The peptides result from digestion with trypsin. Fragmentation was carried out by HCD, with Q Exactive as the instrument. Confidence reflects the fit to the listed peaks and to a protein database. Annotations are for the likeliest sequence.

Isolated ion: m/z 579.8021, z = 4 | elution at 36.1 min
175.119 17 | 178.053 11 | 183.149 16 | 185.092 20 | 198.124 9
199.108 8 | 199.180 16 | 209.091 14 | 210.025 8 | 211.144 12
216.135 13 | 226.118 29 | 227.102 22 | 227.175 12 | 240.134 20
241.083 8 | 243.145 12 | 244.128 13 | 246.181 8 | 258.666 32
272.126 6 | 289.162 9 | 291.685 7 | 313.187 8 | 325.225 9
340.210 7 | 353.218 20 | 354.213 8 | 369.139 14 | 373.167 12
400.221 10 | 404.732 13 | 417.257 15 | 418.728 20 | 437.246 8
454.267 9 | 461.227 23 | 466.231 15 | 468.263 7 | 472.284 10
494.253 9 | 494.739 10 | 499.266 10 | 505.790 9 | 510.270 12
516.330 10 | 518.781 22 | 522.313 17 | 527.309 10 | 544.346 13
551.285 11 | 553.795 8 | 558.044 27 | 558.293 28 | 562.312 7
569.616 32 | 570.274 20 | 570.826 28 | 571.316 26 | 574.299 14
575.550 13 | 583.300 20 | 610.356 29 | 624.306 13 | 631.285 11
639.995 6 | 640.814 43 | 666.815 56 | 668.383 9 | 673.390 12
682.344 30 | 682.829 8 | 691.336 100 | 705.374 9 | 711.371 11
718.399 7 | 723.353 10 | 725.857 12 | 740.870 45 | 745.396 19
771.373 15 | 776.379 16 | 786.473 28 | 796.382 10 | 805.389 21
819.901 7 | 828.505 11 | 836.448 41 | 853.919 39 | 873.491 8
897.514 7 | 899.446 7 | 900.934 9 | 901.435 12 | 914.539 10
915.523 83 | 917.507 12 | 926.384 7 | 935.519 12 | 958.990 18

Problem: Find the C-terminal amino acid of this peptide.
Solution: It is arginine (R).

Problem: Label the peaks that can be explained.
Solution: y1 (175.119); internal PL-CO (183.149); b2 (185.092); internal SK-H2O (198.124); internal PE-CO (199.108); internal PE-H2O (209.091); internal PL (211.144); internal SK (216.135); internal PE (227.102); b5-H2O++ (240.134); internal KN (243.145); a3 (244.128); y4++ (258.666); b3 (272.126); y2 (289.162); internal PSK (313.187); b7++ (354.213); b4 (400.221); y3 (417.257); b8++ (418.728); y7++ (437.246); y11+++ (461.227); b9++ (468.263); y12+++ (494.253); b10-NH3++ (510.270); y4 (516.330); b10++ (518.781); y19++++ (558.044); y19++++ isotope (558.293); y14+++ (569.616); y9-H2O++ (574.299); parent-NH3++++ (575.550); y9++ (583.300); b6 (610.356); b12++ (640.814); y11-NH3++ (682.829); y11++ (691.336); y18+++ (711.371); y12++ (740.870); y6 (745.396); y13-H2O++ (796.382); y13++ (805.389); b8 (836.448); y14++ (853.919); y7 (873.491); b16++ (900.934); b16++ isotope (901.435); b9-H2O (917.507); b9 (935.519); y16++ (958.990)

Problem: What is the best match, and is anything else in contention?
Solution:
* SPSKPLPEVTDEYKNDVKNR	high